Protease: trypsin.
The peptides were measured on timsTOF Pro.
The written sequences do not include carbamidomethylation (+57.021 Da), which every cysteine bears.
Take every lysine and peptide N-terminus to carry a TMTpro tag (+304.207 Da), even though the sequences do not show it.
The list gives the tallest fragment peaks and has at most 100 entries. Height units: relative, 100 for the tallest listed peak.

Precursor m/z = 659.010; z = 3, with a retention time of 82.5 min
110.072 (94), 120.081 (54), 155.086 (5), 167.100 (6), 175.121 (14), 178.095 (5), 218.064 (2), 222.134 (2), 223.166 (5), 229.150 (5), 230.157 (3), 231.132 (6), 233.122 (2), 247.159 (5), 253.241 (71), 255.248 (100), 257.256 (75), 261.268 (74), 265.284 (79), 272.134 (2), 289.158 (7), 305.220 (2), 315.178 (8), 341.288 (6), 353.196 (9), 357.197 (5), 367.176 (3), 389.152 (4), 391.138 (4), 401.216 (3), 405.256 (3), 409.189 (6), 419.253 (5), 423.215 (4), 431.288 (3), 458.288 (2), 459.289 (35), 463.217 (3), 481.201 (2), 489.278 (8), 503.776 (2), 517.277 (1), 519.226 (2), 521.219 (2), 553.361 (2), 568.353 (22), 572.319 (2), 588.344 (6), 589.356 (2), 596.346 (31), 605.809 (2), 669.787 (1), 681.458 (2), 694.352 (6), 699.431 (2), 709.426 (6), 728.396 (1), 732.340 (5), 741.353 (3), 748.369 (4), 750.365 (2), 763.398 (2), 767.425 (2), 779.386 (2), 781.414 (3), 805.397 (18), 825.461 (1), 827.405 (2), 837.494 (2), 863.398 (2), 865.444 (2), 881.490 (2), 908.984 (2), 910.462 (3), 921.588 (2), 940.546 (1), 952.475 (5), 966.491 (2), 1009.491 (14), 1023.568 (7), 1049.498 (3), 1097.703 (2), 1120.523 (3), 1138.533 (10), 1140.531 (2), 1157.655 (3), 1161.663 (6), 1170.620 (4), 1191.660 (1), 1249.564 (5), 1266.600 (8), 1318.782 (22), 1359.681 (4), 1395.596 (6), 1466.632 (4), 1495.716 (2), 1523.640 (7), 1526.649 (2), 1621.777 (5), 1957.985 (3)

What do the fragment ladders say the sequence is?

A precursor at m/z 659.010 with charge 3+ means a neutral mass of 1974.008 Da.

y series (read from the C-terminus; start 19.018, water plus a proton):
y1 175.121: +156.103 = R
y2 289.158: +114.037 = N
y4 489.278: +200.120 = tentatively L/I + S, or T + V, order unknown
y5 588.344: +99.066 = V
y6 748.369: +160.025 = C(+57.02)
y7 805.397: +57.028 = G
y8 952.475: +147.078 = F
y9 1009.491: +57.016 = G
y10 1138.533: +129.042 = E
y11 1266.600: +128.067 = Q
From the last y ion to the whole peptide (MH+): 708.42 = a gap, not read here

b series from the N-terminal end, starting value H+ (1.007):
b2 459.289: +458.282 = tentatively G + P, after taking off the terminal +304.21, order unknown
b3 596.346: +137.057 = H
b4 709.426: +113.080 = L/I
b5 837.494: +128.068 = Q
b? 1023.568: +186.074 = tentatively W, or A + D, or E + G, order unknown
b? 1170.620: +147.052 = F

Sequence with mass gaps: (458.282 Da)HLQEGFGCV(200.120 Da)NR. Mass does not tell L from I, so L stands for either.

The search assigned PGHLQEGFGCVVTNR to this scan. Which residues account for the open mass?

458.282 Da is (+304.21)-PG, whose residues add up to 458.281.
200.120 Da is VT, whose residues add up to 200.116.
Total: 1974.007 Da calculated, 1974.008 Da from the precursor.

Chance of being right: 99%
What each peak is:
ion	m/z
Imm-H	110.072
Imm-F	120.081
y1	175.121
y2-NH3	272.134
y2	289.158
b5²⁺	419.253
a2	431.288
b2	459.289
y4	489.278
b7-NH3²⁺	503.776
a3	568.353
y5	588.344
b3	596.346
b9-NH3²⁺	605.809
b10²⁺	694.352
b4	709.426
y6	748.369
y13-NH3²⁺	750.365
y7	805.397
b5	837.494
y8	952.475
y9	1009.491
b7	1023.568
y10-H2O	1120.523
y10	1138.533
b8	1170.620
y11-NH3	1249.564
y11	1266.600